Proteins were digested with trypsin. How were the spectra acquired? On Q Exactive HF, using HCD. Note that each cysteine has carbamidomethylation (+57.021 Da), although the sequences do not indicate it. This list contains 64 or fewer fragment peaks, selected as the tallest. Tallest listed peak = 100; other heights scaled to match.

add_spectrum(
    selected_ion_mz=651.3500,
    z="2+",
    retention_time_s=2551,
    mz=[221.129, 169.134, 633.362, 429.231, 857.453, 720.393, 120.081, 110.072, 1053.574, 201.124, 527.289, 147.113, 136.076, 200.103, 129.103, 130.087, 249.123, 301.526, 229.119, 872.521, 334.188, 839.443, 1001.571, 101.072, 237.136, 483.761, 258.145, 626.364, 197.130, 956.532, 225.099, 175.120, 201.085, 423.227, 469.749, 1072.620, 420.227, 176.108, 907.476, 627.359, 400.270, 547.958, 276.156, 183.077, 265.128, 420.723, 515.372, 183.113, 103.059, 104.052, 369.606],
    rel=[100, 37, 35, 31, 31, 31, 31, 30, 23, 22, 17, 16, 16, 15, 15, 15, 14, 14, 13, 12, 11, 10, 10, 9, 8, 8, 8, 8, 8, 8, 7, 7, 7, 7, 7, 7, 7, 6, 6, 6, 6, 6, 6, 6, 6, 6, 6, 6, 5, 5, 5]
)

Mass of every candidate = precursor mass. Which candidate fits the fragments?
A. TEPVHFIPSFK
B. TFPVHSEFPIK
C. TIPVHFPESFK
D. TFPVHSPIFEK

TFPVHSPIFEK, choice D. b and y ions matched in the spectrum: 1 for A, 9 for B, 1 for C and 11 for D.

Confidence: very high, 99%
Ion assignments: 147.113 (y_1); 276.156 (y_2); 423.227 (y_3); 633.362 (y_5); 720.393 (y_6); 857.453 (y_7); 429.231 (y_7++); 956.532 (y_8); 1053.574 (y_9); 527.289 (y_9++); 249.123 (b_2); 129.103 (y_1-H2O); 130.087 (y_1-NH3); 258.145 (y_2-H2O); 839.443 (y_7-H2O); 420.227 (y_7-H2O++); 221.129 (a_2); 169.134 (int(PV-CO)); 197.130 (int(PV)); 225.099 (int(HS)); 237.136 (int(VH)); 334.188 (int(PVH)); 110.072 (imm(H)); 120.081 (imm(F))